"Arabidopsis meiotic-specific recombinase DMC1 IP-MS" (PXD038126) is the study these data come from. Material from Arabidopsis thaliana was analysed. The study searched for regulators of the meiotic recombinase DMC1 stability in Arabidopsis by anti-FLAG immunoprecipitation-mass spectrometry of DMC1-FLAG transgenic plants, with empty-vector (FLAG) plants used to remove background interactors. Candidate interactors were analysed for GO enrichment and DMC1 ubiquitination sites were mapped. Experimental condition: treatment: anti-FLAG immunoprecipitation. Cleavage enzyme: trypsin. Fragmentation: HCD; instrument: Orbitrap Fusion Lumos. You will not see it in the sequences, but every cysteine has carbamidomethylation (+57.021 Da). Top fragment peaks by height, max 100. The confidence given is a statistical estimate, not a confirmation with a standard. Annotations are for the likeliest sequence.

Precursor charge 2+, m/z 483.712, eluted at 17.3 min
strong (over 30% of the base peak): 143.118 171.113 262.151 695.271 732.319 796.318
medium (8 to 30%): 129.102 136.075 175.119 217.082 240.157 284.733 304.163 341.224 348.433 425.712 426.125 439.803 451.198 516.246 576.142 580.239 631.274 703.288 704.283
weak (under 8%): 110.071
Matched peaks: 143.118 a2 | 796.318 y6 | 732.319 y6-CH4SO | 695.271 y5 | 171.113 b2 | 631.274 y5-CH4SO | 580.239 y4 | 175.119 y1 | 516.246 y4-CH4SO | 451.198 y3 | 217.082 int. TD | 304.163 y2
Possible sequences:
- GLTDEM(ox)ER (prob. 99%)
Mods: oxidation on M6
Formula: C37H63N11O17S
Matched intensity: 71%
Precursor neutral mass: 965.409 Da
Order not shown by the fragments: G1-L2